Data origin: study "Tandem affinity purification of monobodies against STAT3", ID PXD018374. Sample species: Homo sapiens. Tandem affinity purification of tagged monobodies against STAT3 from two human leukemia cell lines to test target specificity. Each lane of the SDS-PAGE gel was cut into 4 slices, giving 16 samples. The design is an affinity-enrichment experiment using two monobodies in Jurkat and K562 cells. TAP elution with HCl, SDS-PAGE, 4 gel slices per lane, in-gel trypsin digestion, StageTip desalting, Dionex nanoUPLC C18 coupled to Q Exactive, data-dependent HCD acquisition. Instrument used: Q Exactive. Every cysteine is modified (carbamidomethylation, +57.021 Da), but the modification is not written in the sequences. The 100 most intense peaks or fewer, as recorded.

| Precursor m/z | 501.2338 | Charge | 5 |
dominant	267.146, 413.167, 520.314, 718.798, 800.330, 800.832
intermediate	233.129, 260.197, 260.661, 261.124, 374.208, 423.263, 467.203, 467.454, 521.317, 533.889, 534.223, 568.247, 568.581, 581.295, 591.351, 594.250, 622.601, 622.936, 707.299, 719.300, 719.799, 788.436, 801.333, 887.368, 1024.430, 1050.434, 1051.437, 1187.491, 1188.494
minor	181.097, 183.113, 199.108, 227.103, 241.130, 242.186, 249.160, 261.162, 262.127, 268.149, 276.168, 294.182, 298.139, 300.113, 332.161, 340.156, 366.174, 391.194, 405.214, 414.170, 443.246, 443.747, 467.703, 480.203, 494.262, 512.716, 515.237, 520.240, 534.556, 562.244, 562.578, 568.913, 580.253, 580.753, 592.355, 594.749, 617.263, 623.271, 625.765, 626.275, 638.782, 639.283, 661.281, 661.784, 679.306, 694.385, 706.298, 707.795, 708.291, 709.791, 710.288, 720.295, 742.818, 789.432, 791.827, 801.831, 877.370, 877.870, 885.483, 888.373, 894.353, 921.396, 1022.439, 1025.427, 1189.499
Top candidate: YCRPESQEHPEADPGSAAPYLK 99%
Mods: only the fixed ones | Elemental formula: C108H160N30O37S | Calculated monoisotopic mass: 2501.1281 Da | Mass error: +1.8 ppm | Intensity explained: 53% | Cleavages seen: 13 of 21 | Precursor neutral mass: 2501.133 Da | Order taken from the database: Y1-R3, P4-E5, S6-Q7, P10-E11, P14-G15, S16-A17, L21-K22
Assigned peaks: 242.186 (y(2)-H2O) | 260.197 (y(2)) | 260.661 (y(4)++) | 261.162 (y(4)++ iso1) | 298.139 (int. PEA) | 332.161 (int. APY) | 374.208 (int. PYL) | 413.167 (int. PEAD) | 414.170 (int. PEAD iso1) | 423.263 (y(3)) | 443.246 (y(9)-H2O++) | 443.747 (y(9)-H2O++ iso1) | 480.203 (b(3)) | 520.314 (y(4)) | 521.317 (y(4) iso1) | 533.889 (b(13)+++) | 534.223 (b(13)+++ iso1) | 534.556 (b(13)+++ iso2) | 591.351 (y(5)) | 592.355 (y(5) iso1) | 594.250 (b(9)++) | 594.749 (b(9)++ iso1) | 706.298 (b(5)) | 707.299 (b(11)++) | 707.795 (b(11)++ iso1) | 708.291 (int. PESQEH) | 742.818 (b(12)++) | 788.436 (y(8)-H2O) | 789.432 (y(8)-H2O iso1) | 800.330 (b(13)++) | 800.832 (b(13)++ iso1) | 801.333 (b(13)++ iso2) | 801.831 (b(13)++ iso3) | 877.370 (b(15)++) | 877.870 (b(15)++ iso1) | 885.483 (y(9)-H2O) | 921.396 (b(7)) | 1022.439 (a(8)) | 1050.434 (b(8)) | 1051.437 (b(8) iso1) | 1187.491 (b(9)) | 1188.494 (b(9) iso1) | 1189.499 (b(9) iso2)